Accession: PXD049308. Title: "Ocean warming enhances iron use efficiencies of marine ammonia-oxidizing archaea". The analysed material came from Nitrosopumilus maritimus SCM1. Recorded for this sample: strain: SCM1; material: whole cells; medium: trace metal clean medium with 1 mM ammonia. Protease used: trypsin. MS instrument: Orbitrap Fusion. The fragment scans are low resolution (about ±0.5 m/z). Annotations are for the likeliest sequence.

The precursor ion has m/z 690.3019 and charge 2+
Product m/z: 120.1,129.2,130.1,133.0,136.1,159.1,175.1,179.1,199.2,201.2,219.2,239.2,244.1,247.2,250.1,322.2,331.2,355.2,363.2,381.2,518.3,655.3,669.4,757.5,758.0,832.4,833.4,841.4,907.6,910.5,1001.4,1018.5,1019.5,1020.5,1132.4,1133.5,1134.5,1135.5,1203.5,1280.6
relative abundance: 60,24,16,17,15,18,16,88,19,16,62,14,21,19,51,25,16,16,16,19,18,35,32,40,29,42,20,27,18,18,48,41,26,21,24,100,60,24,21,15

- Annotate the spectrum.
  175.1 = y1 +R | 322.2 = y2 +F | 669.4 = y5 +SME | 832.4 = y6 +Y | 1018.5 = y8 +GE | 1133.5 = y9 +D | 1280.6 = y10 +F | 247.2 = b2 +VF | 1001.4 = y8-NH3 | 219.2 = a2 | 120.1 = imm(F) | 136.1 = imm(Y) | 833.4 = y6 iso1 | 1019.5 = y8 iso1 | 1134.5 = y9 iso1

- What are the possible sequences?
  VFDGEYSMEFR
Posterior probability: 0.99

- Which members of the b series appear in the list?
  b2.

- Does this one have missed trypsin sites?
  No site was missed.